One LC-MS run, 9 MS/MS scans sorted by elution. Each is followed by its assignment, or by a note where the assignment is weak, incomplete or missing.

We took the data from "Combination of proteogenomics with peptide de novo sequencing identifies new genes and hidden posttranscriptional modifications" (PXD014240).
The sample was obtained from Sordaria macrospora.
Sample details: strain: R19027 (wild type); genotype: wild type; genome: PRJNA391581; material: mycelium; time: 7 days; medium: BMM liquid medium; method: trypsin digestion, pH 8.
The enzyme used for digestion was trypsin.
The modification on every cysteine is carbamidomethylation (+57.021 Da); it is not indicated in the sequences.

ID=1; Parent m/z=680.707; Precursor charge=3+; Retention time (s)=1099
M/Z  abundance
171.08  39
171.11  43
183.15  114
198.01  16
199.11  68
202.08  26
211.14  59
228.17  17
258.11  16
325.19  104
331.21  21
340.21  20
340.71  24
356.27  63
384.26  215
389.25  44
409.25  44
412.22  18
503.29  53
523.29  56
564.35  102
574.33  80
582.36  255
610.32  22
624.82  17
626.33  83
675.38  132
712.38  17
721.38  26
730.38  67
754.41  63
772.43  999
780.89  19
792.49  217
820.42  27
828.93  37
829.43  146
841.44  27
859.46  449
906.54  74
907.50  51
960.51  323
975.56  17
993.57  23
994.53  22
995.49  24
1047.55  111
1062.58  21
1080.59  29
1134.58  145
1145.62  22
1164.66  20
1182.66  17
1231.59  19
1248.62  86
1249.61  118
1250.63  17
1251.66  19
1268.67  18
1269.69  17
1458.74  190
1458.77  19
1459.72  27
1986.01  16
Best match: KVGVPTPINSSTSPTANGGKK, high
Modified residues: none | Intensity explained: 84% | Organism: Sordaria macrospora
Matched peaks: 171.11 internal PT-CO; 199.11 internal PT; 202.08 internal NS; 211.14 b2-NH3+; 228.17 b2+; 325.19 internal PIN; 331.21 b7-H2O++; 340.21 b7++; 356.27 a4+; 384.26 b4+; 389.25 y4+; 409.25 internal PTPI; 412.22 internal PINS; 503.29 y5+; 523.29 internal PTPIN; 564.35 b6-H2O+; 574.33 y6+; 582.36 b6+; 610.32 internal PTPINS; 624.82 y13++; 626.33 b13-NH3++; 675.38 y7+; 754.41 y8-H2O+; 772.43 y8+; 792.49 b8+; 820.42 y17-NH3++; 828.93 y17++; 841.44 y9-H2O+; 859.46 y9+; 906.54 b9+; 960.51 y10+; 975.56 b10-H2O+; 993.57 b10+; 1047.55 y11+; 1062.58 b11-H2O+; 1080.59 b11+; 1134.58 y12+; 1231.59 y13-NH3+; 1248.62 y13+; 1251.66 b13-NH3+; 1268.67 b13+; 1458.74 y15+

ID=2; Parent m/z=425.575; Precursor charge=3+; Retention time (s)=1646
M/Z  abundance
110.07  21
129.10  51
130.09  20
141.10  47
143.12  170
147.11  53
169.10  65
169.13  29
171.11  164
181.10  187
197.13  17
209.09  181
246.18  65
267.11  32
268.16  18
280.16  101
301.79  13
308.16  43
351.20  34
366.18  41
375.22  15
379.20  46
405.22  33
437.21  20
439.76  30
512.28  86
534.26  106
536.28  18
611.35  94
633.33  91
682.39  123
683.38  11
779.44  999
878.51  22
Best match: EPVAVPAVHEVK, high
Modified residues: none | Intensity explained: 88% | Organism: Sordaria macrospora
Matched peaks: 110.07 imm. H; 129.10 y1-H2O+; 130.09 y1-NH3+; 141.10 internal PA-CO; 143.12 internal VA-CO; 147.11 y1+; 169.10 internal PA; 169.13 internal PV-CO; 171.11 internal VA; 197.13 internal PV; 209.09 b2-H2O+; 246.18 y2+; 267.11 internal HE; 268.16 internal PVA; 308.16 b3-H2O+; 366.18 internal VHE; 375.22 y3+; 379.20 b4-H2O+; 405.22 internal PAVH; 437.21 internal AVHE; 439.76 y8++; 512.28 y4+; 534.26 internal PAVHE; 611.35 y5+; 633.33 internal PAVHEV; 682.39 y6+; 779.44 y7+; 878.51 y8+

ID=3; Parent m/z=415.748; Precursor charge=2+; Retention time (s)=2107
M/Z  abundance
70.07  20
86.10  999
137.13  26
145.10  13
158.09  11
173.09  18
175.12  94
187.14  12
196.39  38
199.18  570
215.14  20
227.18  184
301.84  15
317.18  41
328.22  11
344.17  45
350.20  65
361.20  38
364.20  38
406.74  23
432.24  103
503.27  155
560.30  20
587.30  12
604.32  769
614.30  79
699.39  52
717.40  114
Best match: ILTAAWR, high
Modified residues: none | Intensity explained: 92% | Organism: Sordaria macrospora
Matched peaks: 86.10 imm. L/I; 145.10 internal TA-CO; 158.09 y1-NH3+; 173.09 internal TA; 175.12 y1+; 187.14 internal LT-CO; 199.18 a2+; 215.14 internal LT; 227.18 b2+; 328.22 b3+; 344.17 y2-NH3+; 350.20 y6-H2O++; 361.20 y2+; 406.74 precursor-H2O++; 432.24 y3+; 503.27 y4+; 587.30 y5-NH3+; 604.32 y5+; 699.39 y6-H2O+; 717.40 y6+

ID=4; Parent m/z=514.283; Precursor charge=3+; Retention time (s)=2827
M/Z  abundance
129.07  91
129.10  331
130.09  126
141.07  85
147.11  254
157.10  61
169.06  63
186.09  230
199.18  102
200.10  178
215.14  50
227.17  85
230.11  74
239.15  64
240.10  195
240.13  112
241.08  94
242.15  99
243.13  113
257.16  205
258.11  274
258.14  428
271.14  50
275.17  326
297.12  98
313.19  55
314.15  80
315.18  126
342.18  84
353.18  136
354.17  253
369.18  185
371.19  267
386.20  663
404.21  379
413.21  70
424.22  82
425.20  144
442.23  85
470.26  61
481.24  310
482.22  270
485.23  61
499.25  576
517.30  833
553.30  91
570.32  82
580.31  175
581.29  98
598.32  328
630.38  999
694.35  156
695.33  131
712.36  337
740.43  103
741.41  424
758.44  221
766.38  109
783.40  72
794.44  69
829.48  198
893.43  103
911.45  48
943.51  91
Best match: QELAGVNAQLIEQK, high
Modified residues: none | Intensity explained: 91% | Organism: Sordaria macrospora
Matched peaks: 129.07 internal AG; 129.10 y1-H2O+; 130.09 y1-NH3+; 147.11 y1+; 157.10 internal GV; 186.09 internal NA; 199.18 internal LI-CO; 200.10 internal AQ; 215.14 internal EL-CO; 227.17 internal LI; 230.11 a2+; 240.10 b2-H2O+; 241.08 b2-NH3+; 242.15 internal QL; 243.13 internal EL; 257.16 y2-H2O+; 258.11 b2+; 258.14 y2-NH3+; 271.14 internal GVN; 275.17 y2+; 313.19 internal AQL; 314.15 internal NAQ; 342.18 internal AGVN; 353.18 b3-H2O+; 354.17 b3-NH3+; 371.19 b3+; 386.20 y3-H2O+; 404.21 y3+; 413.21 internal VNAQ; 424.22 b4-H2O+; 425.20 b4-NH3+; 442.23 b4+; 481.24 b5-H2O+; 482.22 b5-NH3+; 499.25 b5+; 517.30 y4+; 570.32 a6+; 580.31 b6-H2O+; 581.29 b6-NH3+; 598.32 b6+; 630.38 y5+; 694.35 b7-H2O+; 695.33 b7-NH3+; 712.36 b7+; 740.43 y6-H2O+; 741.41 y6-NH3+; 758.44 y6+; 766.38 b8-NH3+; 783.40 b8+; 829.48 y7+; 911.45 b9+; 943.51 y8+

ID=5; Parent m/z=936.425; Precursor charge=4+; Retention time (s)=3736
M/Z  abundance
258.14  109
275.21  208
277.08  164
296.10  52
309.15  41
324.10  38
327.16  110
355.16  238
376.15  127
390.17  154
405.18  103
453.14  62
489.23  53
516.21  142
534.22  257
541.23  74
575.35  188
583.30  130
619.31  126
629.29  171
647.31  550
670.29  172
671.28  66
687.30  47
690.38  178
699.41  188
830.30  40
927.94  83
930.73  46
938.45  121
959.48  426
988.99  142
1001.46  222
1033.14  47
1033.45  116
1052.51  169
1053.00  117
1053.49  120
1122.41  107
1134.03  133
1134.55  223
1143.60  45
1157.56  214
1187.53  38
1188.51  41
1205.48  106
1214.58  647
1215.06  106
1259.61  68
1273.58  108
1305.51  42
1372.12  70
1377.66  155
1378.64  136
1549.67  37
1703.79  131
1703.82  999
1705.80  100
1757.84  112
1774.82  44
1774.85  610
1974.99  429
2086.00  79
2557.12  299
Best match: SAVM[+15.9949]ELPEQWECYETVAPTQYGPTPGDDGKDKK, high
Modified residues: oxidation on M4 | Intensity explained: 70% | Organism: Sordaria macrospora
Matched peaks: 275.21 y2+; 277.08 internal M[+15.9949]E; 296.10 internal CY-CO; 309.15 internal PTQ-H2O; 324.10 internal CY; 327.16 internal PTQ; 355.16 internal PEQ; 376.15 internal VM[+15.9949]E; 390.17 internal M[+15.9949]EL; 405.18 b4+; 453.14 internal ECY; 489.23 internal VM[+15.9949]EL; 516.21 b5-H2O+; 534.22 b5+; 575.35 y5+; 583.30 b6-CH4SO+; 619.31 a6+; 629.29 b6-H2O+; 647.31 b6+; 690.38 y6+; 959.48 y9+; 1001.46 b9+; 1052.51 y20++; 1134.03 y21++; 1157.56 y11+; 1187.53 b10+; 1214.58 y12+; 1377.66 y13+; 1703.82 y16+; 1757.84 y17-NH3+; 1774.85 y17+; 1974.99 y19+; 2086.00 y20-H2O+

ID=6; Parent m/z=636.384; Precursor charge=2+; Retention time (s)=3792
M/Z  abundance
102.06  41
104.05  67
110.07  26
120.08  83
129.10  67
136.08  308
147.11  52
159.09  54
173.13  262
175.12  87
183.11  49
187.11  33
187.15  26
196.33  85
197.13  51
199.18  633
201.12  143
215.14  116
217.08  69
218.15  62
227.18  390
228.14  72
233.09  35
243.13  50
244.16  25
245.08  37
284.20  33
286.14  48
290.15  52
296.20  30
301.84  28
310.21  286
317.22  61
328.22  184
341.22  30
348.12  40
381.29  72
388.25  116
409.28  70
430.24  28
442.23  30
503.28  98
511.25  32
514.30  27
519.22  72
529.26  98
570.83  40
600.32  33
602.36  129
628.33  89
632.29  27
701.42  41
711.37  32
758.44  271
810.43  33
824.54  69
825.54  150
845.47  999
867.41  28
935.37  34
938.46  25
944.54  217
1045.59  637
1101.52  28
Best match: ILTVSGVVDAVAK, high
Modified residues: none | Intensity explained: 66% | Organism: Sordaria macrospora
Matched peaks: 129.10 y1-H2O+; 147.11 y1+; 187.11 internal VS; 187.15 internal LT-CO; 197.13 internal LT-H2O; 199.18 a2+; 201.12 y2-NH3+; 215.14 internal LT; 218.15 y2+; 227.18 b2+; 286.14 internal VDA; 310.21 b3-H2O+; 317.22 y3+; 328.22 b3+; 388.25 y4+; 409.28 b4-H2O+; 503.28 y5+; 514.30 y11-H2O++; 570.83 y12-H2O++; 602.36 y6+; 701.42 y7+; 758.44 y8+; 845.47 y9+; 944.54 y10+; 1045.59 y11+

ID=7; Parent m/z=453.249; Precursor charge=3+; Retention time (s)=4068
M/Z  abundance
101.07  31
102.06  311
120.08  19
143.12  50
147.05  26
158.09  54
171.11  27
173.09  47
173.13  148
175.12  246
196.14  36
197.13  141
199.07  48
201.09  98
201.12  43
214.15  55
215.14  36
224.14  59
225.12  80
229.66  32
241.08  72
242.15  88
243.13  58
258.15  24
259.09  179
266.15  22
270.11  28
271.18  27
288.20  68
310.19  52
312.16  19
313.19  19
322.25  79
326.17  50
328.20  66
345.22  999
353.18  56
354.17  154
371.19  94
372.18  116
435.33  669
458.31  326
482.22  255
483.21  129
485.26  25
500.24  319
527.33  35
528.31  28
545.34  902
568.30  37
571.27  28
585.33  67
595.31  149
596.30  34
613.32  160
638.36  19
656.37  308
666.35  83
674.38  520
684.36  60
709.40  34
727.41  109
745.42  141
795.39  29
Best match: QLEEIAESLGLR, high
Modified residues: none | Intensity explained: 83% | Organism: Sordaria macrospora
Matched peaks: 101.07 a1+; 102.06 imm. E; 143.12 internal LG-CO; 158.09 y1-NH3+; 171.11 internal LG; 173.09 internal AE-CO; 173.13 internal SL-CO; 175.12 y1+; 201.09 internal AE; 201.12 internal SL; 214.15 a2+; 215.14 internal LE-CO; 224.14 b2-H2O+; 225.12 b2-NH3+; 229.66 y4++; 241.08 internal EE-H2O; 242.15 b2+; 243.13 internal LE; 258.15 internal SLG; 259.09 internal EE; 271.18 y2-NH3+; 288.20 y2+; 328.20 y3-NH3+; 345.22 y3+; 353.18 b3-H2O+; 354.17 b3-NH3+; 371.19 b3+; 372.18 internal LEE; 458.31 y4+; 482.22 b4-H2O+; 483.21 b4-NH3+; 485.26 internal LEEI; 500.24 b4+; 527.33 y5-H2O+; 528.31 y5-NH3+; 545.34 y5+; 585.33 a5+; 595.31 b5-H2O+; 613.32 b5+; 656.37 y6-H2O+; 666.35 b6-H2O+; 674.38 y6+; 727.41 y7-H2O+; 745.42 y7+; 795.39 b7-H2O+

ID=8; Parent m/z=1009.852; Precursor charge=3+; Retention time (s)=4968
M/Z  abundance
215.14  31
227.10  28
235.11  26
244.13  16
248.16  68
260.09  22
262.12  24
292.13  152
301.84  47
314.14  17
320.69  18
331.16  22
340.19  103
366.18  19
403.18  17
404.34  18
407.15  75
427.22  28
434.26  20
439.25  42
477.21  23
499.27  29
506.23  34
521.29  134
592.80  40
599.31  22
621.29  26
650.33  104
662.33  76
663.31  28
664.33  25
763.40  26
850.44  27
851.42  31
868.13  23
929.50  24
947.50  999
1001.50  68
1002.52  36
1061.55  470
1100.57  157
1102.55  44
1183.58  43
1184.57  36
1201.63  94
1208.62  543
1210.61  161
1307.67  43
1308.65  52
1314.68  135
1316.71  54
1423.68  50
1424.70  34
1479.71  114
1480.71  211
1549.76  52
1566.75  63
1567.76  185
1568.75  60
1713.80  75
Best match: YQGQGKPELVTLFSGDVFNPSLESSVTK, high
Modified residues: none | Intensity explained: 74% | Organism: Sordaria macrospora
Matched peaks: 215.14 internal TL; 227.10 internal PE; 235.11 internal FS; 248.16 y2+; 260.09 internal SGD; 262.12 internal FN; 292.13 b2+; 314.14 internal QGQ; 340.19 internal PEL; 403.18 internal ESSV; 407.15 internal FSGD; 434.26 y4+; 439.25 internal PELV; 477.21 b4+; 521.29 y5+; 592.80 b11-NH3++; 650.33 y6+; 662.33 b6+; 850.44 y8+; 929.50 y9-H2O+; 947.50 y9+; 1001.50 b9+; 1061.55 y10+; 1100.57 b10+; 1201.63 b11+; 1208.62 y11+; 1307.67 y12+; 1314.68 b12+; 1479.71 y14+; 1549.76 y15-NH3+; 1566.75 y15+; 1713.80 y16+

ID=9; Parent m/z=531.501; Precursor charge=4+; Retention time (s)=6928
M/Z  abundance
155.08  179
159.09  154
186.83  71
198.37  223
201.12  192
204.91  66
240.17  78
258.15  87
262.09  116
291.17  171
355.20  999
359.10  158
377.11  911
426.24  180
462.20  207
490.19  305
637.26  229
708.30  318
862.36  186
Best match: ESYAEQVVYSYVVEDASGK, low
Matched peaks: 291.17 y3+